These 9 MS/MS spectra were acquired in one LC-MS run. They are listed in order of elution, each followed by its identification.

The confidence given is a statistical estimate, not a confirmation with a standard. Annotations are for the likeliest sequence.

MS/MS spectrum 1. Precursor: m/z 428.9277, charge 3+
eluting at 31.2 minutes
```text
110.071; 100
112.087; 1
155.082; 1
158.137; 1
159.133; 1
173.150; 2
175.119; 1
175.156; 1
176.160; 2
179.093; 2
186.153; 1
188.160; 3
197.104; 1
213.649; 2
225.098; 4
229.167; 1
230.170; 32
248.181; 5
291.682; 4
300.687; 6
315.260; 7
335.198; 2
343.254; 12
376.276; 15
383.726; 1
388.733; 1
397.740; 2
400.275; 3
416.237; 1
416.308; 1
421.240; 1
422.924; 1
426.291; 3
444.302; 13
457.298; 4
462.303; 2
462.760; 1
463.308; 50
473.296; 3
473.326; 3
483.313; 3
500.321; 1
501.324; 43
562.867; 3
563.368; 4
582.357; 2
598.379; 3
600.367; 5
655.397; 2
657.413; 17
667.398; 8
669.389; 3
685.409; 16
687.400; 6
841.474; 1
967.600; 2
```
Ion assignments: H immonium at 110.07, int. GP at 155.08, int. SH-CO at 197.10, int. SH at 225.10, whole tag at 230.17, y3-H2O++ at 291.68, y3++ at 300.69, a1 at 315.26, y4-H2O++ at 335.20, b1 at 343.25, y1 at 376.28, y5-H2O++ at 383.73, a2 at 416.31, y6++ at 421.24, prec-H2O+++ at 422.92, b2-H2O at 426.29, b2 at 444.30, y7-H2O++ at 462.76, y2 at 463.31, a3 at 473.33, b3-H2O at 483.31, b3 at 501.32, y3-H2O at 582.36, b4 at 598.38, y3 at 600.37, a5 at 657.41, b5-H2O at 667.40, y4-H2O at 669.39, b5 at 685.41, y4 at 687.40, y6 at 841.47
Assignment: [+229.1629]-LTGPSHSK[+229.1629], 99%
Mass error: +0.7 ppm
Bonds covered: 7 of 7

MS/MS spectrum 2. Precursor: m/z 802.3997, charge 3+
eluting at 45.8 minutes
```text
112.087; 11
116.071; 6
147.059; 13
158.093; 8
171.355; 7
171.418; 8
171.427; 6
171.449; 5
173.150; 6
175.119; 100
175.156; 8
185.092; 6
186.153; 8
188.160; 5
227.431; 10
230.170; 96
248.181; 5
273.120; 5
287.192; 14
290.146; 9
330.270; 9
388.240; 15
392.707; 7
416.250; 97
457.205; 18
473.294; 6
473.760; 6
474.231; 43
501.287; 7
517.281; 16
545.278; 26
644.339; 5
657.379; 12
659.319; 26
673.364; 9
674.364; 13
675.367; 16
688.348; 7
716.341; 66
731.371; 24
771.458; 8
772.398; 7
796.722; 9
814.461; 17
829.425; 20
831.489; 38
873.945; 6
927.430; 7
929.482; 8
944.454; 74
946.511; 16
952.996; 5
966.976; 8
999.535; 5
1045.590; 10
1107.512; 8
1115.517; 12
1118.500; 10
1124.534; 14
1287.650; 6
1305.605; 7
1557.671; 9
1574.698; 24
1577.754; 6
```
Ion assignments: R-NH3 immonium at 112.09, y1-NH3 at 158.09, y1 at 175.12, int. PS at 185.09, whole tag at 230.17, y2-NH3 at 273.12, b1 at 287.19, y2 at 290.15, a2 at 388.24, y5++ at 416.25, y4-NH3 at 457.21, int. DK[+229.1629] at 473.29, y6++ at 473.76, y4 at 474.23, a3 at 517.28, b3 at 545.28, int. DK[+229.1629]PS at 657.38, b4 at 659.32, a5 at 688.35, b5 at 716.34, y10++ at 731.37, prec-NH3+++ at 796.72, y5-NH3 at 814.46, b6 at 829.43, y5 at 831.49, y13++ at 873.95, b7-NH3 at 927.43, y6-NH3 at 929.48, b7 at 944.45, y6 at 946.51, y7 at 1045.59, b8 at 1118.50, b12-NH3 at 1557.67, b12 at 1574.70
Assignment: [+229.1629]-GEENGIDC[+71.0371]NQVDK[+229.1629]PSDR, 90%

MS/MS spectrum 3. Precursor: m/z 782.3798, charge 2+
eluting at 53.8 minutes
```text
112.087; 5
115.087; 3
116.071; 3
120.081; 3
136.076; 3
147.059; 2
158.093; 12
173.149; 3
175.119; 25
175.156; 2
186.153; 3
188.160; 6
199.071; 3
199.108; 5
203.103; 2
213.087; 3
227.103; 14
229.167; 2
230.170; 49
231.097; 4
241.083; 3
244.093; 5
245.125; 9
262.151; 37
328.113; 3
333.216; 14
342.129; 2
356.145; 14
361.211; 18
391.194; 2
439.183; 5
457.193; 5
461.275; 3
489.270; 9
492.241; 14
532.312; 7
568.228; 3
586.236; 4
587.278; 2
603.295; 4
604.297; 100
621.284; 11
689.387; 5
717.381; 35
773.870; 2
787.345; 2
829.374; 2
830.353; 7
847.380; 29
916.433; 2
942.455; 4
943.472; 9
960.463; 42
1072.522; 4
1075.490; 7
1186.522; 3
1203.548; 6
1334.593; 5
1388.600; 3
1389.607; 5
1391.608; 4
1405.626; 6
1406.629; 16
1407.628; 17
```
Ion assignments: R-NH3 immonium at 112.09, y1-NH3 at 158.09, y1 at 175.12, int. PE-CO at 199.11, int. ET-CO at 203.10, int. ET-H2O at 213.09, int. PE at 227.10, whole tag at 230.17, int. ET at 231.10, int. QD at 244.09, y2-NH3 at 245.13, y2 at 262.15, a1 at 333.22, int. PEE at 356.15, b1 at 361.21, y3 at 391.19, int. PEET at 457.19, a2 at 461.28, b2 at 489.27, y4 at 492.24, int. PEETE at 586.24, b3 at 604.30, y5 at 621.28, a4 at 689.39, b4 at 717.38, prec-NH3++ at 773.87, y7-H2O at 829.37, y7-NH3 at 830.35, y7 at 847.38, y8-H2O at 942.46, b6 at 943.47, y8 at 960.46, b7 at 1072.52, y9 at 1075.49, y10-NH3 at 1186.52, y10 at 1203.55
Assignment: [+229.1629]-MQDIPEETESR, 99%
Mass error: +0.1 ppm
Bonds covered: 9 of 10

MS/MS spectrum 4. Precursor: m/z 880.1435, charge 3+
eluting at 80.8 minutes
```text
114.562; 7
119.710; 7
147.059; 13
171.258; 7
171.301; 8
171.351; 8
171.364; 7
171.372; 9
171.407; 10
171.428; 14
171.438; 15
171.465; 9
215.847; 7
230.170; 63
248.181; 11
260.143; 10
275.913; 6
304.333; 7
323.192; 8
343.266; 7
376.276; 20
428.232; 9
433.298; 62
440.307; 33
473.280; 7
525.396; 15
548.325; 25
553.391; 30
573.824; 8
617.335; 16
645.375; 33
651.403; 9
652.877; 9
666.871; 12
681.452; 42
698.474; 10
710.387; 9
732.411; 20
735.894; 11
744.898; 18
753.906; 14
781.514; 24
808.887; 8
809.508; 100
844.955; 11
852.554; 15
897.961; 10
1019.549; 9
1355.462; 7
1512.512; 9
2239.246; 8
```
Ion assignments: whole tag at 230.17, y4++ at 323.19, y1 at 376.28, y2 at 433.30, b4++ at 473.28, y3 at 548.33, b6++ at 573.82, b7++ at 617.34, y4 at 645.38, b8++ at 666.87, b9++ at 710.39, y5 at 732.41, b10-H2O++ at 744.90, b10++ at 753.91, y7 at 1019.55
Assignment: [+229.1629]-WK[+229.1629]GDNSSVSSLC[+71.0371]ISPDGK[+229.1629], 90%

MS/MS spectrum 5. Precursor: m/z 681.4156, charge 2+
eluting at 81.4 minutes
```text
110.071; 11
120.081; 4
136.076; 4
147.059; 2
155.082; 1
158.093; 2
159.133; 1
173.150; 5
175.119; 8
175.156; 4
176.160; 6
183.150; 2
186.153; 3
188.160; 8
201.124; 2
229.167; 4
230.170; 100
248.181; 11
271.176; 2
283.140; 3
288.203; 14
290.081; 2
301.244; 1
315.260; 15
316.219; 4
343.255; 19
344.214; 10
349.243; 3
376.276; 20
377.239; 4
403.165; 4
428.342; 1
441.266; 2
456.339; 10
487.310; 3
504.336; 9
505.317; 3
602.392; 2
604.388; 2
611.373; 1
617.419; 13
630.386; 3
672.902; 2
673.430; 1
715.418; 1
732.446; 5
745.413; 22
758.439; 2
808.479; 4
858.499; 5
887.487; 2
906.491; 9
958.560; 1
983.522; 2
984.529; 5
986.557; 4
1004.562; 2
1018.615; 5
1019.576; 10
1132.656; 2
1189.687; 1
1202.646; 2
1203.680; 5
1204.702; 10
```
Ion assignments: F immonium at 120.08, whole tag at 230.17, a1 at 316.22, b1 at 344.21, y1 at 376.28, b2 at 441.27, y2-H2O at 487.31, y2 at 505.32, y3 at 604.39, b4 at 611.37, prec-NH3++ at 672.90, b5 at 758.44, y5 at 808.48, a7 at 958.56, b7 at 986.56, y7 at 1018.62
Assignment: [+229.1629]-NPIGFVEK[+229.1629], 99%
Mass error: +3.4 ppm
Bonds covered: 7 of 7

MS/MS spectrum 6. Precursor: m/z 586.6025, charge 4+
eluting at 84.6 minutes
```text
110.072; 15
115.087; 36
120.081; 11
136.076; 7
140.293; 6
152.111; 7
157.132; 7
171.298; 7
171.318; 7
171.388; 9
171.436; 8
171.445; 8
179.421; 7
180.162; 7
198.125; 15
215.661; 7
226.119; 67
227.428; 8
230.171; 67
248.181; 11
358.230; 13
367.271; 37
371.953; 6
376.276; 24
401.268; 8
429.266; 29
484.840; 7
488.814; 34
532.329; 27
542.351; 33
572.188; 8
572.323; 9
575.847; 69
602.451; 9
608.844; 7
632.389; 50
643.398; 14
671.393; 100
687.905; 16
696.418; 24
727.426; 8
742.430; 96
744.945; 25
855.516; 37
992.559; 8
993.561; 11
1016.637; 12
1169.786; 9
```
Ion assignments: int. PQ-CO at 198.13, int. PQ at 226.12, whole tag at 230.17, b1 at 358.23, y2++ at 367.27, y1 at 376.28, a2 at 401.27, b2 at 429.27, y5++ at 488.81, y6++ at 532.33, b3 at 542.35, y7++ at 575.85, y8++ at 632.39, a4 at 643.40, b4 at 671.39, y9-NH3++ at 687.91, y9++ at 696.42, b5 at 742.43, y10++ at 744.95, b6 at 855.52
Assignment: [+229.1629]-QALEALPQLSSGADK[+229.1629]K[+229.1629], 99%
Mass error: +1.3 ppm
Bonds covered: 13 of 15

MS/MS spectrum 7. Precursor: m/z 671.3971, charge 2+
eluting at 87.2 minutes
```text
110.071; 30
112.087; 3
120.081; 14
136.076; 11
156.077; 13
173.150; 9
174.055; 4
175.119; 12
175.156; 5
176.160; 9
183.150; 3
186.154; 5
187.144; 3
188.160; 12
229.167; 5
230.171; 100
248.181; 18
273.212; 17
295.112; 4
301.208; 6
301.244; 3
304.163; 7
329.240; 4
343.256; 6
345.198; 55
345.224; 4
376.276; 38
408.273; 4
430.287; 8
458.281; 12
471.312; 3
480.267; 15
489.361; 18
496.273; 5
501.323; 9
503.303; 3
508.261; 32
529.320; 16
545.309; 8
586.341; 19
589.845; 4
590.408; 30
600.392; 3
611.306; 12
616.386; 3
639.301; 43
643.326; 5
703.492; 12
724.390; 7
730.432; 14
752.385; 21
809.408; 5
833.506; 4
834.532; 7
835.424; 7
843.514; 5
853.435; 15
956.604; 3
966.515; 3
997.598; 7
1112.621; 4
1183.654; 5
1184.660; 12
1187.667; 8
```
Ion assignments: Y immonium at 136.08, whole tag at 230.17, int. YM at 295.11, b1 at 345.20, y1 at 376.28, a2 at 480.27, y2 at 489.36, b2 at 508.26, y3 at 590.41, a3 at 611.31, b3 at 639.30, y4 at 703.49, a4 at 724.39, b4 at 752.39, y5 at 834.53, b5-H2O at 835.42, b5 at 853.44, b6 at 966.52, y6 at 997.60
Assignment: [+229.1629]-DYMITLK[+229.1629], 99%
Mass error: +1.3 ppm
Bonds covered: 6 of 6

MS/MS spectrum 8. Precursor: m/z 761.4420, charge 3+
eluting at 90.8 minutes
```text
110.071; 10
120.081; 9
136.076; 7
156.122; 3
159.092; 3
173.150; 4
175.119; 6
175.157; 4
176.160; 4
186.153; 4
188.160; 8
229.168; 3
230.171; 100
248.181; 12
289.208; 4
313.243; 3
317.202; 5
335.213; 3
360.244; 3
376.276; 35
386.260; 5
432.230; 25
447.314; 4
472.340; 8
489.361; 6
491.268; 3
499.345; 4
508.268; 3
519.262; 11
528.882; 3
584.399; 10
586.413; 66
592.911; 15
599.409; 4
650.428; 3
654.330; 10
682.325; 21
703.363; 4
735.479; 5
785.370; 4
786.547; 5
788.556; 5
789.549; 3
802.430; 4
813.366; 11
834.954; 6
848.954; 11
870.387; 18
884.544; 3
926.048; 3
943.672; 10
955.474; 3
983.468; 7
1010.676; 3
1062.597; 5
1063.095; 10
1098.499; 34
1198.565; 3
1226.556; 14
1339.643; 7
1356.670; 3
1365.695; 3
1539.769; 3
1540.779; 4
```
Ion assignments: Y immonium at 136.08, whole tag at 230.17, a1 at 289.21, b1 at 317.20, y1 at 376.28, b2 at 432.23, y4++ at 472.34, y2 at 489.36, a3 at 491.27, b3 at 519.26, y5++ at 528.88, y6-NH3++ at 584.40, y3 at 586.41, y6++ at 592.91, int. QIK[+229.1629] at 599.41, y7++ at 650.43, a4 at 654.33, b4 at 682.33, y9++ at 735.48, a5 at 785.37, b5 at 813.37, b11++ at 848.95, b6 at 870.39, y12++ at 926.05, y4 at 943.67, a7 at 955.47, b7 at 983.47, b8 at 1098.50, a9 at 1198.57, b9 at 1226.56, b10 at 1339.64
Assignment: [+229.1629]-SDSYMGLDQIK[+229.1629]PLK[+229.1629], 99%
Mass error: +3.6 ppm
Bonds covered: 13 of 13

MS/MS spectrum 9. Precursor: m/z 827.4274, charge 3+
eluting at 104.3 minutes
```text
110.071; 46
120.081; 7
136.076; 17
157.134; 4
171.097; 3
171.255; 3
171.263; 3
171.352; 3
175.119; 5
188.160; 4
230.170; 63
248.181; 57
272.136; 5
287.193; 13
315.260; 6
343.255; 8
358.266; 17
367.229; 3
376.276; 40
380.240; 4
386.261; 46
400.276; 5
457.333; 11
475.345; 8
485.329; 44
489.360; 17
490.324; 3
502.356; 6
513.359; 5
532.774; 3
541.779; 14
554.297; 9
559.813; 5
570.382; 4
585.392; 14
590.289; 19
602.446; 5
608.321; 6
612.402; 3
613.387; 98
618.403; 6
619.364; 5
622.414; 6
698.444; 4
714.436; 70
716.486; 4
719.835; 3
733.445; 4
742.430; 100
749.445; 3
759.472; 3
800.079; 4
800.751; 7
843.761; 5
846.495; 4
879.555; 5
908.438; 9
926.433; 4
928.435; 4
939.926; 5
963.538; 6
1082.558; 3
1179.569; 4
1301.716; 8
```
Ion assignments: F immonium at 120.08, Y immonium at 136.08, whole tag at 230.17, a1 at 315.26, b1 at 343.26, y1-H2O at 358.27, y1 at 376.28, y2 at 489.36, b2 at 490.32, b6++ at 532.77, b7++ at 590.29, y3 at 602.45, b3 at 619.36, y4 at 716.49, b9++ at 719.84, y5 at 879.56, b5 at 908.44, b12++ at 939.93, b7 at 1179.57, y8 at 1301.72
Assignment: [+229.1629]-LFEC[+71.0371]DRDQMYYNLLK[+229.1629], 90%

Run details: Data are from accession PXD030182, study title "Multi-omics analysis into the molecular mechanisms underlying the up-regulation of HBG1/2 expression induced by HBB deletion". Derived from Homo sapiens. Conditions of this sample: strain: HUDEP2; material: cells; mixed conditions: wild type and HBB knockout. The proteins were cleaved with trypsin. Fragment spectra were generated by HCD and measured on LTQ Orbitrap.